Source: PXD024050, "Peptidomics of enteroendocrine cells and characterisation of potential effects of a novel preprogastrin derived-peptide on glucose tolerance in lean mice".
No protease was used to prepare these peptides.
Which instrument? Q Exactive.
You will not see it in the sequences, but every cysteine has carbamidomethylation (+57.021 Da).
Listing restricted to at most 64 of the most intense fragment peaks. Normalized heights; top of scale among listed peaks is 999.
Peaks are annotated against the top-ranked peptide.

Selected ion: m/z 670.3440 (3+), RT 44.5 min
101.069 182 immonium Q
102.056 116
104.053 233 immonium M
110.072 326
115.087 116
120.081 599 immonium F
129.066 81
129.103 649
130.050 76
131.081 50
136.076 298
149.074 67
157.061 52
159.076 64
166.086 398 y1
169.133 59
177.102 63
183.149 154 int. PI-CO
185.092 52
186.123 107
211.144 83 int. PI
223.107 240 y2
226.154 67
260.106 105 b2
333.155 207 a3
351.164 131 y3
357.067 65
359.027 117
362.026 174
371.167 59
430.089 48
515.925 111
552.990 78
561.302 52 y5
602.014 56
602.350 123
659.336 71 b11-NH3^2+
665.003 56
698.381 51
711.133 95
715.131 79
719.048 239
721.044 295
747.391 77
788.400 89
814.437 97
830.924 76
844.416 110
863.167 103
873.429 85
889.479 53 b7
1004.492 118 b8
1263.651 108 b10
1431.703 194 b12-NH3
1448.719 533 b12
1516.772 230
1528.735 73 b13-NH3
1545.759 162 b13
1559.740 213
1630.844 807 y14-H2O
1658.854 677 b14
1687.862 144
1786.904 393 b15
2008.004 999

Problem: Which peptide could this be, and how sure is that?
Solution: MQTKRMLDMKANPIQGF
Match probability: 99%